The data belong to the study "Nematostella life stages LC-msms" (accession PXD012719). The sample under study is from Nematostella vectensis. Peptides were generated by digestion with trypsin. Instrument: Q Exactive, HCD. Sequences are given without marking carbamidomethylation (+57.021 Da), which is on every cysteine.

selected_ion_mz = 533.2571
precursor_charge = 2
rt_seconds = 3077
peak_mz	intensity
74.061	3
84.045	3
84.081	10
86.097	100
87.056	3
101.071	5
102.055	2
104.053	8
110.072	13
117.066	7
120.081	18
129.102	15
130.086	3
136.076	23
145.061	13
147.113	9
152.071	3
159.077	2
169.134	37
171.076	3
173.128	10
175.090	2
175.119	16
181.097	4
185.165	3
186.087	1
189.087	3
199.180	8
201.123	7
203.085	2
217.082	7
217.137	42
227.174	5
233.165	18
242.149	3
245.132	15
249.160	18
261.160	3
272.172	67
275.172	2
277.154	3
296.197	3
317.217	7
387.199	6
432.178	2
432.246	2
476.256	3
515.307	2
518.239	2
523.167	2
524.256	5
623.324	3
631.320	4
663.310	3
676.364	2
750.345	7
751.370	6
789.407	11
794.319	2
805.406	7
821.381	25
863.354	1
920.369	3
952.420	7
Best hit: IMASCADGIK (0.99)
Molecular formula: C43H76N12O15S2
Precursor mass error: +0.2 ppm
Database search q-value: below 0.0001
From protein: Aldehyde dehydrogenase domain-containing protein (NEMVEDRAFT_v1g192075, A7SPJ4)
Measured neutral mass: 1064.500 Da
Fragment matches: [(147.113, "y1"), (317.217, "y3"), (432.246, "y4"), (663.310, "y6"), (750.345, "y7"), (821.381, "y8"), (952.420, "y9"), (245.132, "b2"), (129.102, "y1-H2O"), (130.086, "y1-NH3"), (217.137, "a2"), (524.256, "precursor-H2O^2+"), (84.081, "immonium K-NH3"), (86.097, "immonium L/I"), (104.053, "immonium M")]